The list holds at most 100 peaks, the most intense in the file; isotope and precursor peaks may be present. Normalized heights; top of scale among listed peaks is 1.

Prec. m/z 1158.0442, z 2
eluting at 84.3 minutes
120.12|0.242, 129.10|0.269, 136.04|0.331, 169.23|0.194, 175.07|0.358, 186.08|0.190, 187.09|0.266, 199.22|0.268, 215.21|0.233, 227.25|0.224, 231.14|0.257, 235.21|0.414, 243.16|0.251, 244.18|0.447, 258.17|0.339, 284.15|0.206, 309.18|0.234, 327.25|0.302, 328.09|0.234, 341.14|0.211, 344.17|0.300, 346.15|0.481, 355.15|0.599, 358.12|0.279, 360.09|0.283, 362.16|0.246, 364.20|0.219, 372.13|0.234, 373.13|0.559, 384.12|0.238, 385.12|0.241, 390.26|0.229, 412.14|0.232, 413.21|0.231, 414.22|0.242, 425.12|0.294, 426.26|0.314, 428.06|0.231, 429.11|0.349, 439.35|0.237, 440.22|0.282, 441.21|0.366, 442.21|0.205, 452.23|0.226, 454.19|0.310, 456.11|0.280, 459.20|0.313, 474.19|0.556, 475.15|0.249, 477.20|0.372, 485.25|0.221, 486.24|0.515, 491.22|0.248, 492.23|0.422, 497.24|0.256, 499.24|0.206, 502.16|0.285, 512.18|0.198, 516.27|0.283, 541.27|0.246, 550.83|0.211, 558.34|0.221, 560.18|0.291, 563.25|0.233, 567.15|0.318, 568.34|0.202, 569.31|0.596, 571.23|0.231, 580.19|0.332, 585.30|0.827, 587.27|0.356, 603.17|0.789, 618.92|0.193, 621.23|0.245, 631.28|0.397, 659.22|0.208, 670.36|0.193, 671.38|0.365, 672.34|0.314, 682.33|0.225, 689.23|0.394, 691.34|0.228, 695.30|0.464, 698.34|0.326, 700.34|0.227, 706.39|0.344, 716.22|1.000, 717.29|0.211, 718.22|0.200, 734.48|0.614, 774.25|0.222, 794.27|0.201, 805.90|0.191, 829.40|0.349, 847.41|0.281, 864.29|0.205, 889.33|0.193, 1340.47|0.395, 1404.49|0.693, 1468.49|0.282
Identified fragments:
y4: 452.23
y5: 580.19
y6: 695.30
y7: 794.27
y13: 1468.49
b2: 187.09
b3: 258.17
b4: 373.13
b6: 621.23
b7: 734.48
b8: 847.41
y1-H2O: 129.10
y5-NH3: 563.25
b4-H2O: 355.15
b5-H2O: 502.16
b6-H2O: 603.17
b8-H2O: 829.40
Imm-F: 120.12
Assignment: EGADFTLIPTSLM[Oxidation]EVDQTGM[Oxidation]K 0.99
Modifications: oxidation on M13 and oxidation on M20; Elemental formula: C98H159N23O37S2; Calculated monoisotopic mass: 2314.0709 Da; Error: +1.3 ppm; Share of listed intensity explained: 21%; Protein: Putative DNA-directed RNA polymerase beta subunit 3 (SPN3US_0042, G5DED5); Location: 255-275; Species: Salmonella phage

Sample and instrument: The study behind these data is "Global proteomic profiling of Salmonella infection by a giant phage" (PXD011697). Sample: Salmonella phage SPN3US. The sample: material: cells; medium: M9CA medium with glucose. The digesting enzyme was trypsin. The instrument in this experiment was Orbitrap Fusion Lumos. Fragment tolerance: 0.5 m/z.